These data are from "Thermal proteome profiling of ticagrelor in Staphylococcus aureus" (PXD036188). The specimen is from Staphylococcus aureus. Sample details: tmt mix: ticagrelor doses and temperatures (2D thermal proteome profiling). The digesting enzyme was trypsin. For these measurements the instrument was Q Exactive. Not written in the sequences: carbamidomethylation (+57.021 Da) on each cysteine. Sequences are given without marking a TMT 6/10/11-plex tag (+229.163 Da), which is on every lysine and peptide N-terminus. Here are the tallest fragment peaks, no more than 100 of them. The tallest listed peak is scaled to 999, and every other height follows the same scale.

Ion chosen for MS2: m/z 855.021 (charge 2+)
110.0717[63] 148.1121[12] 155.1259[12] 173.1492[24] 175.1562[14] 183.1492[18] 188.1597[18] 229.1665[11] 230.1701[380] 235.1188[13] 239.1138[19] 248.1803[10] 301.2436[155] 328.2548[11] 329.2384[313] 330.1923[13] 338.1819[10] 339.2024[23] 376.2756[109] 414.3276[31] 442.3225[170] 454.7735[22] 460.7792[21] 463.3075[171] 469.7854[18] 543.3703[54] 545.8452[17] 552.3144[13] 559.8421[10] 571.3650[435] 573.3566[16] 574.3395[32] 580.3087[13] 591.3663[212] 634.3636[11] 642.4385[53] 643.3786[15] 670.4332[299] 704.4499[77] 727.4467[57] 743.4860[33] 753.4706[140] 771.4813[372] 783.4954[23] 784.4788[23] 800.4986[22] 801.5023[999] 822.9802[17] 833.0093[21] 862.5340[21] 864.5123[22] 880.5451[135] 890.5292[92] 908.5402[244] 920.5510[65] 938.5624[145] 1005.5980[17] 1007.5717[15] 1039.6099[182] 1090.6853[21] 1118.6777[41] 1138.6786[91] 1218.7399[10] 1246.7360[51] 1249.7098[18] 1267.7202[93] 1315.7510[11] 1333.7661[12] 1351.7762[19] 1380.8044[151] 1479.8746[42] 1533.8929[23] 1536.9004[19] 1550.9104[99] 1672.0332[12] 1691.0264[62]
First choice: VIEVTHPIQSK
Probability correct: 0.99
Next best: none
Elemental formula: C72[13C]8H135N17[15N]2O21
Calculated monoisotopic mass: 1708.0289 Da
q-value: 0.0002
Precursor neutral mass: 1708.027 Da
Residues whose order the peaks leave open: none
Peak identities: imm. H = 110.0717; intact tag = 230.1701; internal HP = 235.1188; internal TH = 239.1138; a1 = 301.2436; b1 = 329.2384; internal VTH = 338.1819; internal PIQ = 339.2024; y1 = 376.2756; a2 = 414.3276; b2 = 442.3225; b6^2 = 454.7735; y6-H2O^2 = 460.7792; y2 = 463.3075; y6^2 = 469.7854; a3 = 543.3703; b8^2 = 559.8421; b3 = 571.3650; y3-H2O = 573.3566; y3-NH3 = 574.3395; y3 = 591.3663; y9^2 = 634.3636; a4 = 642.4385; b4 = 670.4332; y4 = 704.4499; a5 = 743.4860; b5-H2O = 753.4706; b5 = 771.4813; y5-H2O = 783.4954; y5-NH3 = 784.4788; y5 = 801.5023; a6 = 880.5451; b6-H2O = 890.5292; b6 = 908.5402; y6-H2O = 920.5510; y6 = 938.5624; b7 = 1005.5980; y7 = 1039.6099; a8 = 1090.6853; b8 = 1118.6777; y8 = 1138.6786; a9 = 1218.7399; b9 = 1246.7360; y9-H2O = 1249.7098; y9 = 1267.7202; b10-H2O = 1315.7510; b10 = 1333.7661; y10 = 1380.8044